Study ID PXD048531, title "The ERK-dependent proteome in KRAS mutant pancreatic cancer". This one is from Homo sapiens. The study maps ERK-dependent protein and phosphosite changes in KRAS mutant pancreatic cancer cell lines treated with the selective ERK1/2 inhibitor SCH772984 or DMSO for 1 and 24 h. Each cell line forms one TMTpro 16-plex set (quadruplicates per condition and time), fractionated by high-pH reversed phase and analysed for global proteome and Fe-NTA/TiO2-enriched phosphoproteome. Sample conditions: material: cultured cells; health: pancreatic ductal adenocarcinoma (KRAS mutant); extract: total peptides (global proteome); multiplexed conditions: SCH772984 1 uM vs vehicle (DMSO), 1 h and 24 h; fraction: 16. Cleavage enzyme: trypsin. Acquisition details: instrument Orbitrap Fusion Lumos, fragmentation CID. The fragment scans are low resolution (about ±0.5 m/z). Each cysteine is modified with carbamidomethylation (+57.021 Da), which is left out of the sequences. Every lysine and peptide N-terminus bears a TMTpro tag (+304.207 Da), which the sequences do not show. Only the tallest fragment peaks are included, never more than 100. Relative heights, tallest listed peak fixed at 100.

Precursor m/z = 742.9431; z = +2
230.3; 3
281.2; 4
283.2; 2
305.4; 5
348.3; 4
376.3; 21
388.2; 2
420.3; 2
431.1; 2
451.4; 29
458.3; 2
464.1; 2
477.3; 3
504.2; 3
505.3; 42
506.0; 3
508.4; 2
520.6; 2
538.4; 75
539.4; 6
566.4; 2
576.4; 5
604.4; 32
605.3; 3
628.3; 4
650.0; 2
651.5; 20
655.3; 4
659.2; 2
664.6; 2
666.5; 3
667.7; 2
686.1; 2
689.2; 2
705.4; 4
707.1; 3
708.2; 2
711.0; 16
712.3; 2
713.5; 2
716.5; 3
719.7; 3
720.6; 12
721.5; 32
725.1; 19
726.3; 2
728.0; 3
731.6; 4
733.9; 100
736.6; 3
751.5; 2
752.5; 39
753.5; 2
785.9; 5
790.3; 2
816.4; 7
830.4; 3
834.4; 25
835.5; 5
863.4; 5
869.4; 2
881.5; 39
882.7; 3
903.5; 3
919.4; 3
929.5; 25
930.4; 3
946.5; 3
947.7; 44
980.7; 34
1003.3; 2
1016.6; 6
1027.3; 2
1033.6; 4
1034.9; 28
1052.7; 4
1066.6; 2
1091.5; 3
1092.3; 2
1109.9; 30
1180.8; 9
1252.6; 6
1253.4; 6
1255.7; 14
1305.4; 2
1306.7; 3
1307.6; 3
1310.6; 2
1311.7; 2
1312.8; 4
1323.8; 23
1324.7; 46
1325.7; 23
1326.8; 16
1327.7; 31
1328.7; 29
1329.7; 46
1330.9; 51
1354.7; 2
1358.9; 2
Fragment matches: 451.4 = y1; 538.4 = y2; 651.5 = y3; 752.5 = y4; 881.5 = y5; 980.7 = y6; 1109.9 = y7; 376.3 = b1; 505.3 = b2; 604.4 = b3; 834.4 = b5; 947.7 = b6; 1034.9 = b7; 816.4 = b5-H2O; 929.5 = b6-H2O; 1016.6 = b7-H2O; 348.3 = a1; 477.3 = a2; 576.4 = a3; 733.9 = prec-H2O++; 539.4 = y2 M+1; 605.3 = b3 M+1; 753.5 = y4 M+1; 835.5 = b5 M+1; 882.7 = y5 M+1; 930.4 = b6-H2O M+1
Match: AEVETISK, probability 0.99
Modified residues: only the fixed ones
Formula: C53[13C]14H115N11[15N]4O21
Share of listed intensity explained: 54%
Bond coverage: 7 of 7
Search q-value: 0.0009
Protein match: Gasdermin-D (GSDMD, P57764)
Location: 292-299
Species: Homo sapiens
Order not shown by the fragments: none